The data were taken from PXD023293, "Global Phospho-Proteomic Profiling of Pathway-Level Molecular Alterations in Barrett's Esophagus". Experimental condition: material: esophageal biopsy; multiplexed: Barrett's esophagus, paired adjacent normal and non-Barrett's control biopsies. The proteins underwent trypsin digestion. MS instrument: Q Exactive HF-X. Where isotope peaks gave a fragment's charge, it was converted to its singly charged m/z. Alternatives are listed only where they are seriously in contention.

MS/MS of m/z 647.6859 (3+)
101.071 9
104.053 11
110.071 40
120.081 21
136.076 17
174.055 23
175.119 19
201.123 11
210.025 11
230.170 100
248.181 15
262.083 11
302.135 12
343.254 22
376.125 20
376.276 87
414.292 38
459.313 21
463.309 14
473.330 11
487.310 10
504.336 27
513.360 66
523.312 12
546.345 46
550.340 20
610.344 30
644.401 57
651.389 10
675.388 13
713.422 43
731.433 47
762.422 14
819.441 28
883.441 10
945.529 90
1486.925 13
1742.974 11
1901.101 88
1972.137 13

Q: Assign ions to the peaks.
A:
ion	m/z
y1 +K(tmt)	376.276
y2 +M(ox)	523.312
y3 +S	610.344
y6 +GSE	883.441
b1 +(tmt)-L	343.254
b2 +A	414.292
b3 +V	513.360
b4 +M	644.401
b5 +S	731.433
b7 +VD	945.529
y2-CH4SO	459.313
y3-CH4SO	546.345
y4-CH4SO	675.388
y5-CH4SO	762.422
y6-CH4SO	819.441
b5-H2O	713.422
internal SVD	302.135
imm. M	104.053
intact tag	230.170

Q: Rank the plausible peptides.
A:
1. (tmt)-LAVMSVDLGSESM(ox)K(tmt) | 99%

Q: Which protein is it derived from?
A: Hypoxia up-regulated protein 1 (HYOU1, Q9Y4L1), residues 33 to 46.

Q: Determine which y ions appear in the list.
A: y1, y2, y3 and y6.